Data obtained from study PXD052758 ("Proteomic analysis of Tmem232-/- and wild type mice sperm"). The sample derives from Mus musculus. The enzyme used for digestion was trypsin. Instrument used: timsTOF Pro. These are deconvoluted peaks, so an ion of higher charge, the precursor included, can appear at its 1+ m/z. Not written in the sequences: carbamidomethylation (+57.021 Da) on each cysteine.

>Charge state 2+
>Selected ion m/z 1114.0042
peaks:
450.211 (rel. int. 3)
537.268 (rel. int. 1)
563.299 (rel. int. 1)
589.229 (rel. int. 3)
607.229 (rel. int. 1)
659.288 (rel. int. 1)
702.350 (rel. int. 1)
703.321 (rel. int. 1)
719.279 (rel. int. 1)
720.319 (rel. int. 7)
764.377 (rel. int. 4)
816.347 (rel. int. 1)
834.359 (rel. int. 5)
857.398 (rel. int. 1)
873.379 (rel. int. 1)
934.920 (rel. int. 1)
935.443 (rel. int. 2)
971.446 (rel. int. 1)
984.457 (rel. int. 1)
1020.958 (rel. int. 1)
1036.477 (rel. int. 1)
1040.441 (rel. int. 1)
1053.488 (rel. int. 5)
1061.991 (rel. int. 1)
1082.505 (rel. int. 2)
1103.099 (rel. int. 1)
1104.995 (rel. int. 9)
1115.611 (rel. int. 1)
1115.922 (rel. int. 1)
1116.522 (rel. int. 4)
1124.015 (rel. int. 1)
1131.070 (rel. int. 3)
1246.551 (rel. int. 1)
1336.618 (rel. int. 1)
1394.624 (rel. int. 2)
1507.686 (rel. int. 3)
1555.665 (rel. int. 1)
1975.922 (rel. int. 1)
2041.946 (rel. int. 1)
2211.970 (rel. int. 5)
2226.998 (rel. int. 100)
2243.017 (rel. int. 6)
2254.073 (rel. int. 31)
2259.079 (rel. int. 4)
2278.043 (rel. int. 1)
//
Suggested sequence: GETAM(ox)TINGPWAW(diox)SNIDTSK
ID confidence: 80%
Lower-ranked matches: GETAM(ox)TINGPW(diox)AWSNIDTSK (5%)
The fragments leave the site open.
Protein match: Maltose/maltodextrin-binding periplasmic protein (malE, P0AEX9); Residues: 246-265; Protein's organism: Escherichia coli
Peak assignments for the leading candidate:
ion	m/z
y4	450.21
y5	563.30
b6-H2O	589.23
b6	607.23
b7	720.32
y7	764.38
b8-H2O	816.35
b8	834.36
b9-H2O	873.38
y16 2+	934.92
y18 2+	1020.96
y9-NH3	1036.48
y9	1053.49
precursor-H2O 2+	1105.00
y11	1336.62
y13	1507.69